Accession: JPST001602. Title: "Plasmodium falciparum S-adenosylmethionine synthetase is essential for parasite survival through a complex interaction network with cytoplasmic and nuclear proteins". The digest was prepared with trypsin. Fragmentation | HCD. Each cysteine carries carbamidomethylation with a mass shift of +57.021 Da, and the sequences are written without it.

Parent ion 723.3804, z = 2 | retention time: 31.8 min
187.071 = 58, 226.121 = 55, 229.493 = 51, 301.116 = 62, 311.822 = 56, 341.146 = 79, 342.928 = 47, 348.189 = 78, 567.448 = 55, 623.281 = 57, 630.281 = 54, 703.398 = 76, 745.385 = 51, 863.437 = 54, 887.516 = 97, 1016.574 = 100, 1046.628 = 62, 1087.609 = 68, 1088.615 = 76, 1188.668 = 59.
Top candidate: ADATAEAIEIISNK
Estimated confidence: near certain
Theoretical neutral mass: 1444.7409 Da; Precursor mass error: +3.7 ppm; Matched intensity: 58%; Stretches of unproven order: A1-D2, E9-I11, S12-K14
Identified fragments:
187.07,b2
341.15,b4-H2O
348.19,y3
630.28,b7
703.40,y6
887.52,y8
1016.57,y9
1087.61,y10
1088.62,y10 M+1
1188.67,y11